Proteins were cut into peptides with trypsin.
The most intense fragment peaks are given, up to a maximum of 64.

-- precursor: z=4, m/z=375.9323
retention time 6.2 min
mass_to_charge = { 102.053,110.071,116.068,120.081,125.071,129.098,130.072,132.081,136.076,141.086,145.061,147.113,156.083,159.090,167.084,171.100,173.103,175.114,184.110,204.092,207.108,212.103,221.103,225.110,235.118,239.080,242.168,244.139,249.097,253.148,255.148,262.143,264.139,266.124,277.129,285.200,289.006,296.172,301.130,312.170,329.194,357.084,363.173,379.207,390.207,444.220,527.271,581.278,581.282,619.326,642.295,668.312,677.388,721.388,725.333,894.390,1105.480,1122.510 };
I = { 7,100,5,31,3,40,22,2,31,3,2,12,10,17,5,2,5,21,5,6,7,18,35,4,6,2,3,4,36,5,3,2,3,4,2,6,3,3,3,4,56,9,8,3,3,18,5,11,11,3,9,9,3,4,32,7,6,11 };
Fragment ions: 110.071 is imm(H), 145.061 is internal GS, 159.090 is imm(W), 184.110 is internal PN-CO, 212.103 is internal PN, 235.118 is internal HP, 255.148 is y2-NH3, 266.124 is internal QH, 301.130 is internal NW, 312.170 is y3-NH3, 329.194 is y3, 363.173 is y7 2+, 379.207 is b3, 444.220 is y4, 581.278 is y5, 668.312 is y6, 725.333 is y7, 894.390 is y8-NH3, 1105.480 is y10-NH3, 1122.510 is y10
Sequence: LQHPNWGSHN[+0.9840]GPR
Confidence: 0.99
Formula: C65H93N23O19
Monoisotopic mass: 1499.7018 Da
Error: -1.1 ppm
Matched intensity: 47%
Cleavages seen: 6 of 12
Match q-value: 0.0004
Precursor neutral mass: 1499.700 Da